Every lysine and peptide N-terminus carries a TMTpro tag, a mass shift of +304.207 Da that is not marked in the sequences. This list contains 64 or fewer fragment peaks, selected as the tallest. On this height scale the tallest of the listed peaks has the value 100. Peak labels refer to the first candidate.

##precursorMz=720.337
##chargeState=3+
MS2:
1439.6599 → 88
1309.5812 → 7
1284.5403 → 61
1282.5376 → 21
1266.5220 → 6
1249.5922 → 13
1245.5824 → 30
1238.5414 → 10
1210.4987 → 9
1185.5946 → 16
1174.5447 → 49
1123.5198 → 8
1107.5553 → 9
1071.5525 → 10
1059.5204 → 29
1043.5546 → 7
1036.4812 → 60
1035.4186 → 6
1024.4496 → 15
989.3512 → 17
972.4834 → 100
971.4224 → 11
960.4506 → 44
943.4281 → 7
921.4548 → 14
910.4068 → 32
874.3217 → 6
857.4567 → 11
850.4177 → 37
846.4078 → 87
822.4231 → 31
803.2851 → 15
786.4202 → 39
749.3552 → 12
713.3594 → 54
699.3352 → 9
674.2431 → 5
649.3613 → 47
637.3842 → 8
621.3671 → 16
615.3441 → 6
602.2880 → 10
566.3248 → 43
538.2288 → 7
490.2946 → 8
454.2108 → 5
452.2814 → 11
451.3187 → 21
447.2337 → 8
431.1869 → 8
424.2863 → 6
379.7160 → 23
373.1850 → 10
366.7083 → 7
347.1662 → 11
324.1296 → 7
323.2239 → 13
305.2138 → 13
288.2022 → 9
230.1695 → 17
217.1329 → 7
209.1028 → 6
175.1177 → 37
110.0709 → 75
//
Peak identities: 175.1177 [y1]; 538.2288 [y4]; 910.4068 [y7]; 1024.4496 [y8]; 1123.5198 [y9]; 1238.5414 [y10]; 1309.5812 [y11]; 452.2814 [b1]; 566.3248 [b3]; 713.3594 [b4]; 850.4177 [b5]; 921.4548 [b6]; 1036.4812 [b7]; 1249.5922 [b9]; 373.1850 [y3-64]; 602.2880 [y5-64]; 749.3552 [y6-64]; 846.4078 [y7-64]; 960.4506 [y8-64]; 1059.5204 [y9-64]; 1174.5447 [y10-64]; 1245.5824 [y11-64]; 649.3613 [b4-64]; 786.4202 [b5-64]; 857.4567 [b6-64]; 972.4834 [b7-64]; 1071.5525 [b8-64]; 1185.5946 [b9-64]; 424.2863 [a1]; 822.4231 [a5]; 324.1296 [HAD internal]; 110.0709 [imm. H]; 305.2138 [whole tag]
Peptide: FGGM[Oxidation]HADVNPFQTM[Oxidation]DR - secure
Mods: oxidation on M4 and oxidation on M14
Formula: C86[13C]7H140N24[15N]2O29S2
Theoretical neutral mass: 2157.9896 Da
Intensity explained: 68%
Cleavages seen: 10 of 15
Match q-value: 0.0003
Species: Mus musculus
Measured neutral mass: 2157.989 Da

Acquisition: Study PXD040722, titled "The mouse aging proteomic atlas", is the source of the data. Organism of origin: Mus musculus. Sample details: strain: C57BL/6J; genotype: wild type; mixed in run: ages 6, 15, 24 and 30 months. Digested with trypsin. Acquired on Orbitrap Fusion Lumos.